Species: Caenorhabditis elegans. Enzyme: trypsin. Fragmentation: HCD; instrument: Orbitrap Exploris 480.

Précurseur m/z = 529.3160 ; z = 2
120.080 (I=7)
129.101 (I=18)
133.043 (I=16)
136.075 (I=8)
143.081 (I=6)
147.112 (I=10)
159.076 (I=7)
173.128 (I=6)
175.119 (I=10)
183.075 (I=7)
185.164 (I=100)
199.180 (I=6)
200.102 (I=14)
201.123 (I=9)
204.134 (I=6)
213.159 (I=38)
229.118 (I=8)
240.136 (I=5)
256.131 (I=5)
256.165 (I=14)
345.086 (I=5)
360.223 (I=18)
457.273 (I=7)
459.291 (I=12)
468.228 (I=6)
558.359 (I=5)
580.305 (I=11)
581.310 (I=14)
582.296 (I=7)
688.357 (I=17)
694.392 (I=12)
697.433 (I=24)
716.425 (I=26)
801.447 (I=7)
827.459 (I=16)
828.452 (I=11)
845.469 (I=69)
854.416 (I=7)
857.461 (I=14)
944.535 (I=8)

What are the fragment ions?
129.101 y1-H2O
147.112 y1
159.076 internal GT
173.128 internal TV-CO
185.164 a2
201.123 internal TV
213.159 b2
229.118 internal VE
360.223 y3
459.291 y4
558.359 y5
716.425 y7
827.459 y8-H2O
845.469 y8
944.535 y9

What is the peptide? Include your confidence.
* LVEGTVVNVK (prob. 99%)

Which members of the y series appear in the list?
y1, y3, y4, y5, y7, y8 and y9.